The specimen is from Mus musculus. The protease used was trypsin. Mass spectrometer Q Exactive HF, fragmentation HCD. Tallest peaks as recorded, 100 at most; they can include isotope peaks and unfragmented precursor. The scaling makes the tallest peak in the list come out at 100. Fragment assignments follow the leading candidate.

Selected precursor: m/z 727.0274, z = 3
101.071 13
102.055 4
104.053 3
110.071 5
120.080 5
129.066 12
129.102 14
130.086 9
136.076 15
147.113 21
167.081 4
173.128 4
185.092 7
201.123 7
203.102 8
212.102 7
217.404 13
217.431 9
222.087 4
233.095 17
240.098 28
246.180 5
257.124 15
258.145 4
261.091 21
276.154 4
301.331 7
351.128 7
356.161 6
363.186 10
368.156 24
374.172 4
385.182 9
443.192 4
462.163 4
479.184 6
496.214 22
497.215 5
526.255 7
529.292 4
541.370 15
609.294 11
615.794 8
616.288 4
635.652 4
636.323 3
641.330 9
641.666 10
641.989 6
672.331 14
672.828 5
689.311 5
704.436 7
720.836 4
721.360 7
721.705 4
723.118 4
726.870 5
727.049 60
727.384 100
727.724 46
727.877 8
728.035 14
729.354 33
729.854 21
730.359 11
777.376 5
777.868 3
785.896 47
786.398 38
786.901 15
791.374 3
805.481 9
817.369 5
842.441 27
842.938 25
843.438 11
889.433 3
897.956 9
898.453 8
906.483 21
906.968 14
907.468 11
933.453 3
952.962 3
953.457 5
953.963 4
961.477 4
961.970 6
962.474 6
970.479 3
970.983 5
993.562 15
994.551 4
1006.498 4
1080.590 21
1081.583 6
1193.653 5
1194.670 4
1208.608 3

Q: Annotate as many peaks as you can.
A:
y1 +K 147.113
y2 +E 276.154
y3 +S 363.186
y4 +Y 526.255
y5 +Y 689.311
y6 +Q 817.369
y9²⁺ +RQE 615.794
y10²⁺ +L 672.331
y11²⁺ +N 729.354
y12²⁺ +L 785.896
y13²⁺ +L 842.441
b2 +[-17.0265]-QQ 240.098
b3 +Q 368.156
b4 +Q 496.214
b5 +L 609.294
y1-H2O 129.102
y1-NH3 130.086
y2-H2O 258.145
y11-NH3²⁺ 720.836
y12-NH3²⁺ 777.376
y14-NH3²⁺ 897.956
y15-H2O²⁺ 961.477
y15-NH3²⁺ 961.970
b2-H2O 222.087
b3-NH3 351.128
b4-NH3 479.184
a2 212.102
prec-NH3³⁺ 721.360
internal QQ 257.124
internal QQQ 385.182
imm. Q 101.071
imm. E 102.055
imm. Y 136.076
b4 M+1 497.215
y10²⁺ M+1 672.828
y11²⁺ M+1 729.854
y11²⁺ M+2 730.359
y12²⁺ M+1 786.398
y12²⁺ M+2 786.901
y13²⁺ M+1 842.938
y13²⁺ M+2 843.438
y14-NH3²⁺ M+1 898.453
y15-NH3²⁺ M+1 962.474

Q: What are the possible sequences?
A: [-17.0265]-QQQQLLNLRQEQYYSEK
Probability correct: 99%
Runners-up: none in contention
Likely interfering peptide: EMLSSTTYPVVVK (2+), giving y2 246.180, b2 261.091, b3 374.172, y5 541.370, y6 704.436, y7 805.481, y9 993.562, y10 1080.590